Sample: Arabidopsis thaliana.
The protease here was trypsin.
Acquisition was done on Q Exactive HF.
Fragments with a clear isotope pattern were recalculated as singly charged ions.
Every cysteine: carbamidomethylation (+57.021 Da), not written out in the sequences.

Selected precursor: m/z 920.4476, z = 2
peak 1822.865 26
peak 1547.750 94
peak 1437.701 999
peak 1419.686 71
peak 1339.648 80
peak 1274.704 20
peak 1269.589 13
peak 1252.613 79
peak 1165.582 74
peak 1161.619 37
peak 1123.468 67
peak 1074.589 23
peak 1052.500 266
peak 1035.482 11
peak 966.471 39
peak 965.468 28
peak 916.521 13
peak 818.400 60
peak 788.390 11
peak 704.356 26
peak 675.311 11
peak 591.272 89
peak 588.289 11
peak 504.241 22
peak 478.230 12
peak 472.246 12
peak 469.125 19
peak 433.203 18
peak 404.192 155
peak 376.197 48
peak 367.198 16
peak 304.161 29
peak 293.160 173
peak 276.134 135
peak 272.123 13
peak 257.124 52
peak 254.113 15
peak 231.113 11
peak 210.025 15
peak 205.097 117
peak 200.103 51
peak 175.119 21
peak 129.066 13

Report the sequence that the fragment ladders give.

The precursor has m/z 920.4476 and charge 2+, which gives a neutral mass of 1838.881 Da.

y ions in order from the C-terminus, measured from water plus a proton (19.018):
y1 175.119: +156.101 = R
y2 304.161: +129.042 = E
y3 433.203: +129.042 = E
y4 504.241: +71.038 = A
y5 591.272: +87.031 = S
y6 704.356: +113.084 = L/I
y7 818.400: +114.044 = N
y8 965.468: +147.068 = F
y9 1052.500: +87.032 = S
y10 1165.582: +113.082 = L/I
y11 1252.613: +87.031 = S
y12 1339.648: +87.035 = S
Delta mass, final y ion to intact peptide (MH+): 500.24 = an unread stretch

b ions read from the N-terminal end; the starting point is a proton (1.007):
b2 205.097: +204.090 = perhaps F + G (order unknown)
b3 276.134: +71.037 = A
b4 404.192: +128.058 = Q
b 675.311: +271.119 = perhaps D + R (order unknown)
b 788.390: +113.079 = L/I

b 404.192 plus y 1339.648 differs from the neutral mass plus two protons by 97.06 = P

These singly charged ions give only part of the sequence: [204.090]AQPSSLSFNLSAEER. Mass does not tell L from I, so L stands for either.

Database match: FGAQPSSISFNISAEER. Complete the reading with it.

- FG: calculated 204.090, observed 204.090
Whole peptide: calculated 1838.880 Da, measured 1838.881.

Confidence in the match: 99%
Assignments: 175.119 is y1 +R, 304.161 is y2 +E, 433.203 is y3 +E, 504.241 is y4 +A, 591.272 is y5 +S, 704.356 is y6 +I, 818.400 is y7 +N, 965.468 is y8 +F, 1052.500 is y9 +S, 1165.582 is y10 +I, 1252.613 is y11 +S, 1339.648 is y12 +S, 205.097 is b2 +FG, 276.134 is b3 +A, 404.192 is b4 +Q, 675.311 is b7 +PSS, 788.390 is b8 +I, 1035.482 is y9-NH3, 1419.686 is y13-NH3, 376.197 is a4, 129.066 is GA internal, 200.103 is AQ internal, 254.113 is PSS-H2O internal, 257.124 is GAQ internal, 272.123 is PSS internal